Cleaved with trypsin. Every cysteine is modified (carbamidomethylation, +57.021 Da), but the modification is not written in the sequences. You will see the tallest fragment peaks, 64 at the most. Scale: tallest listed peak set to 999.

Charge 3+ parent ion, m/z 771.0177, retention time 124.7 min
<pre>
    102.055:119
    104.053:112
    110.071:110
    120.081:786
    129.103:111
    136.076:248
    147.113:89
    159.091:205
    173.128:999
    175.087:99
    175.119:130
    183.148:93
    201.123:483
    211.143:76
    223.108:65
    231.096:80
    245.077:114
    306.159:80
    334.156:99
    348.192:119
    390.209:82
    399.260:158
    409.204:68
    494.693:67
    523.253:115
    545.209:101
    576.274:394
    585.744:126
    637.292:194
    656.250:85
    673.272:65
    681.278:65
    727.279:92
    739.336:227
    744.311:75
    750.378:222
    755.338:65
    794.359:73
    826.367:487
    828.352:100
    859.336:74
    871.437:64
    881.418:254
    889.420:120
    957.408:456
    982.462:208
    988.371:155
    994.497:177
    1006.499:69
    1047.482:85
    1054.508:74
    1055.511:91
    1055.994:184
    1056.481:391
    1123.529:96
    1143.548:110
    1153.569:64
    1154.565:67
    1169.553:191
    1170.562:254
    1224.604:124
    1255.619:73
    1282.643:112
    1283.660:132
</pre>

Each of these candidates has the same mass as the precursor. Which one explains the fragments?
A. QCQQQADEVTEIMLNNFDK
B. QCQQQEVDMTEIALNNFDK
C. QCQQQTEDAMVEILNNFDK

It is A, QCQQQADEVTEIMLNNFDK.

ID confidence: confident
Peak identities: {"120.081": "imm F", "881.418": "y7", "750.378": "y6", "637.292": "y5", "994.497": "y8", "988.371": "b8", "1224.604": "y10", "102.055": "imm E", "523.253": "y4", "104.053": "imm M", "129.103": "y1-18", "545.209": "b4", "1123.529": "y9", "727.279": "b6-17", "147.113": "y1", "656.250": "b5-17", "744.311": "b6", "859.336": "b7", "409.204": "y3", "673.272": "b5"}
Looks chimeric with: SLFWENNHLLVMSYGENTR [z=3] - y1 175.119, b2 201.123, b3 348.192, y3 390.209, y5 576.274, y6 739.336, y7 826.367, y8 957.408, y9 1056.481, y11 1282.643